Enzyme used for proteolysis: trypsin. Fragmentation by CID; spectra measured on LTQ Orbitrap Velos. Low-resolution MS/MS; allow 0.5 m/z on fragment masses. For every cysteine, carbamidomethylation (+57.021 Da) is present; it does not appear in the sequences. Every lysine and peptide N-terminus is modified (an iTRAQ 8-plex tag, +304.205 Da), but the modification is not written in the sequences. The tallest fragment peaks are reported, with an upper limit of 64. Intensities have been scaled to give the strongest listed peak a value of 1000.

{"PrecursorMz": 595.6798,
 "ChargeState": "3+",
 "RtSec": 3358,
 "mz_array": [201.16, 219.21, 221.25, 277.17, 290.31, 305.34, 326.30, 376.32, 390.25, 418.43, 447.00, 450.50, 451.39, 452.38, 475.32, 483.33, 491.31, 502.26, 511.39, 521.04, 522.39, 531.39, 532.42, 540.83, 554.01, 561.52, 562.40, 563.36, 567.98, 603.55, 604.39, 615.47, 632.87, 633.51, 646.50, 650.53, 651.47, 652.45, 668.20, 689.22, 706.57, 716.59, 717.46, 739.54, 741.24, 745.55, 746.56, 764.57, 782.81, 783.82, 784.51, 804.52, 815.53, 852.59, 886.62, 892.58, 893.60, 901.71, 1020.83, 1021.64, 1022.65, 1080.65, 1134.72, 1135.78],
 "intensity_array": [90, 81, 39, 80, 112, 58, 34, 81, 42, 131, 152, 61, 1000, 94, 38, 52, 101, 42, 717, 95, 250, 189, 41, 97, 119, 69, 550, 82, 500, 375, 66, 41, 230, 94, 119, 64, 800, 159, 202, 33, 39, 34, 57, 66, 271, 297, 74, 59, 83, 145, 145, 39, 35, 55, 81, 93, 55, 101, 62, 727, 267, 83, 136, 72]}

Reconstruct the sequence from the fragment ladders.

Neutral precursor mass: 1784.018 Da, from m/z 595.6798 at charge 3+.

y series | from C-terminus | start H2O + H+ (19.018):
y1 451.39: +432.37 = K(+304.21)
y3 651.47: +200.08 = a gap (could be A + E, or L/I + S, or T + V, in either order)
y4 764.57: +113.10 = L/I
From the last y ion to the intact peptide (MH+): 1020.45 = residues not identified by this step

Here is the b series, read from the N-terminus and starting from a proton (1.007):
b1 418.43: +417.42 = L/I with the terminal +304.21
b2 531.39: +112.96 = L/I
b3 646.50: +115.11 = D
b4 745.55: +99.05 = V
b5 892.58: +147.03 = maybe F, or M(+15.99)
b6 1021.64: +129.06 = E
b7 1134.72: +113.08 = L/I
From: last b ion; to: whole peptide (MH+ - H2O); difference: 632.29 = residues not identified by this step

Sequence with mass gaps: LLDV[147.03]EL[200.08]K. Leu and Ile weigh the same, so both are written L.

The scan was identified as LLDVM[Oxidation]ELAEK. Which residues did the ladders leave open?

147.03 Da is M[Oxidation], whose residues add up to 147.035.
200.08 Da is AE, whose residues add up to 200.080.
Peptide mass: 1784.021 Da (calculated).

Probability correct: 99%
Labelled peaks: {"451.39": "y1+ +K", "651.47": "y3+ +AE", "326.30": "y3++", "764.57": "y4+ +L", "521.04": "y6++ +M[Oxidation]E", "418.43": "b1+ +L", "531.39": "b2+ +L", "646.50": "b3+ +D", "745.55": "b4+ +V", "892.58": "b5+ +M[Oxidation]", "447.00": "b5++", "1021.64": "b6+ +E", "511.39": "b6++", "1134.72": "b7+ +L", "567.98": "b7++", "603.55": "b8++ +A", "668.20": "b9++ +E", "562.40": "y2-H2O+", "633.51": "y3-H2O+", "561.52": "y7-H2O++", "452.38": "y1+ M+1", "532.42": "b2+ M+1", "652.45": "y3+ M+1", "1022.65": "b6+ M+1", "1135.78": "b7+ M+1"}